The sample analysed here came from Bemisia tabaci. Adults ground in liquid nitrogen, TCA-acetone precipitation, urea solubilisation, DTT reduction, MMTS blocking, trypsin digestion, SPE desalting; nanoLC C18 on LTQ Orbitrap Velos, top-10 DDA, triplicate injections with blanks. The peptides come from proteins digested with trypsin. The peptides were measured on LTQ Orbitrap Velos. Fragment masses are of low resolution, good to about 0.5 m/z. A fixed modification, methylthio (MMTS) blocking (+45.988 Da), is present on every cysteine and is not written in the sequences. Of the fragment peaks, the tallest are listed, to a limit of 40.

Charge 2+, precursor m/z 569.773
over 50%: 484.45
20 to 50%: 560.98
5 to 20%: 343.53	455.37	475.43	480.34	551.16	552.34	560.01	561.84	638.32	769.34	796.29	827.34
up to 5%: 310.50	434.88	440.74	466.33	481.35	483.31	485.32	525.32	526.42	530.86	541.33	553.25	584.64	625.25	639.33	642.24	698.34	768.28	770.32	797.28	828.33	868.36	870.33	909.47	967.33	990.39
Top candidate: GNPTMSAHPAR, secure, 99%
Mods: none | Matched intensity: 69% | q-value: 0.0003 | Protein: Nucleolar protein 10 (BEMITA_LOCUS7474, A0A9P0F206)
Fragment annotation:
  480.34 y4
  551.16 y5
  638.32 y6
  769.34 y7
  870.33 y8
  967.33 y9
  484.45 y9(2+)
  541.33 y10(2+)
  796.29 b8
  475.43 y9-H2O(2+)
  483.31 b5-H2O
  642.24 b7-NH3
  768.28 a8
  560.98 prec-H2O(2+)
  481.35 y4 iso1
  639.33 y6 iso1
  770.32 y7 iso1
  797.28 b8 iso1